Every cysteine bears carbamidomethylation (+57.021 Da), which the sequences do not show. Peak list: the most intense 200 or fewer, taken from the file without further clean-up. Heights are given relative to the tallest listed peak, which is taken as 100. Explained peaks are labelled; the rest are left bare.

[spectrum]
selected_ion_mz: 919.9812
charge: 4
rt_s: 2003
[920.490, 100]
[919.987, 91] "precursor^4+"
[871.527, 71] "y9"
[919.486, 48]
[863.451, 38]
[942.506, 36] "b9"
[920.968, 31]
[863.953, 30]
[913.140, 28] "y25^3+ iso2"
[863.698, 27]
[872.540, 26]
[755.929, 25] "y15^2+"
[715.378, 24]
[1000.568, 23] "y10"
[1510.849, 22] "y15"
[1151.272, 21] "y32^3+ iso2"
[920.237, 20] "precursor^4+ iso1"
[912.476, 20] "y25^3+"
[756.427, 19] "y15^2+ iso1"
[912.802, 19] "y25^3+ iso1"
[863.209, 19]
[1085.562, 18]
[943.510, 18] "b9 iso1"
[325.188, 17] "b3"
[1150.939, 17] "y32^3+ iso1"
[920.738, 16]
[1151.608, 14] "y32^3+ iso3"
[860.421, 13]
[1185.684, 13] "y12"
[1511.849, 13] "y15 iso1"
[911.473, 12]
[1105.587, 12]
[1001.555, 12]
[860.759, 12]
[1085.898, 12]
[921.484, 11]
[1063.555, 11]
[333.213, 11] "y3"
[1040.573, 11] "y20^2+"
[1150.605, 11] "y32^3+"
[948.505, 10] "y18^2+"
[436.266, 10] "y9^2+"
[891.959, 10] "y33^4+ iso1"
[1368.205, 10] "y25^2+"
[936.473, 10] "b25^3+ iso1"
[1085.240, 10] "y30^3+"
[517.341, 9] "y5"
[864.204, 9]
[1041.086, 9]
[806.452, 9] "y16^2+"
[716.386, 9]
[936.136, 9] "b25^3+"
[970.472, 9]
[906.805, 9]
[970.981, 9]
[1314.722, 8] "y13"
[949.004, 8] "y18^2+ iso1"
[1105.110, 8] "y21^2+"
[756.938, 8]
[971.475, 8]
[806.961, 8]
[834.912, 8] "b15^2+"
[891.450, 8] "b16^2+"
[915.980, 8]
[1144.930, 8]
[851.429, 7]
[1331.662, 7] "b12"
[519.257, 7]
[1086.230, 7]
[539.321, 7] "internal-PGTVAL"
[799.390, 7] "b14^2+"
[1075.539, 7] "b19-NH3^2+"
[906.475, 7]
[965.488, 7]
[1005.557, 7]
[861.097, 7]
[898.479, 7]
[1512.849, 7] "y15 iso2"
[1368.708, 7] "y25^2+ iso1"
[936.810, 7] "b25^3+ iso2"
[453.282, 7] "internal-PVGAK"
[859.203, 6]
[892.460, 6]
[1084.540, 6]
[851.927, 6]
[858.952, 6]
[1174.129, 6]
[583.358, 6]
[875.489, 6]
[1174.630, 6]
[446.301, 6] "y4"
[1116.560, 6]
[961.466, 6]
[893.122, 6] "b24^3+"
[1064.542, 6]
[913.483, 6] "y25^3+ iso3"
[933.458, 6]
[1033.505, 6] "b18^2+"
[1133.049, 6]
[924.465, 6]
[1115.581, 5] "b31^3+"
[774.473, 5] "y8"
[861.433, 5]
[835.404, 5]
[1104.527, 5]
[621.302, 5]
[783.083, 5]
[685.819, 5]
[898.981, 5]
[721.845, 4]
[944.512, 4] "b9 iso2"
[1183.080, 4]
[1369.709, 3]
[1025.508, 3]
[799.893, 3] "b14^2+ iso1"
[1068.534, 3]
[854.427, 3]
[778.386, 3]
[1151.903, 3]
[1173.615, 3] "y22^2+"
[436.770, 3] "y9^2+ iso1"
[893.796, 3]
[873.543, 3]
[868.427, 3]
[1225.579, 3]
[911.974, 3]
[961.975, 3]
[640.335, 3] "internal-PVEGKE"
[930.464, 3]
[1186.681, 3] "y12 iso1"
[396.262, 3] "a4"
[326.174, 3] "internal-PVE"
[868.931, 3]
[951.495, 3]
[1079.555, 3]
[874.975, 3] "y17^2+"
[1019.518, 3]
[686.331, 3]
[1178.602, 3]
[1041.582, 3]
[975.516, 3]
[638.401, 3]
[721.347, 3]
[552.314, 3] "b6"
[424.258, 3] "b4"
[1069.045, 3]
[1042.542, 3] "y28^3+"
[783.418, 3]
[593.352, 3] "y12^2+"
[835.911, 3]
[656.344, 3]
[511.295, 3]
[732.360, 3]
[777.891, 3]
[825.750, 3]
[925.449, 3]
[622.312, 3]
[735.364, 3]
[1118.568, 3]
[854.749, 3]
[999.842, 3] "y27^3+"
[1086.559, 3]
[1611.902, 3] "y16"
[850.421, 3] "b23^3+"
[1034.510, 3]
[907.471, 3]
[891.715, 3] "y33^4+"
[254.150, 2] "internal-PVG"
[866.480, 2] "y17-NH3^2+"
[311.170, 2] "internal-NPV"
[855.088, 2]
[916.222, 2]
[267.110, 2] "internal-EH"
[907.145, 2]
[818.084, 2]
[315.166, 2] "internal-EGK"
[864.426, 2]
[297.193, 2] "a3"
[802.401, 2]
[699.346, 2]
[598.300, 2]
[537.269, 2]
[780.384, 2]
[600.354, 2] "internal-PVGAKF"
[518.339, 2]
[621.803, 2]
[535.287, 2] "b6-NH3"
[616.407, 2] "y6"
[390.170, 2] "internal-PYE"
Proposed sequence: LNPVGAKFDPYEHEALFHTPVEGKEPGTVALVSK
How sure: 99%
Formula: C169H258N42O50
Monoisotopic mass: 3675.8937 Da
Precursor error: +0.5 ppm
Bond coverage: 25 of 33
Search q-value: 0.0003
Source protein: GrpE protein homolog 1, mitochondrial (GRPEL1, Q9HAV7)
Protein's organism: Homo sapiens
Measured neutral mass: 3675.896 Da
Order not fixed by the main ion series: G5-A6, F8-D9, P10-E12, P20-V21, G27-T28, V32-K34

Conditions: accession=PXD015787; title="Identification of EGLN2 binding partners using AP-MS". The material is from Homo sapiens. Recorded for this sample: material: cell lysate GST pull-down; extract: GST affinity purification, tryptic peptides. The proteins were cleaved with trypsin. Precursors were fragmented using HCD; instrument: Q Exactive.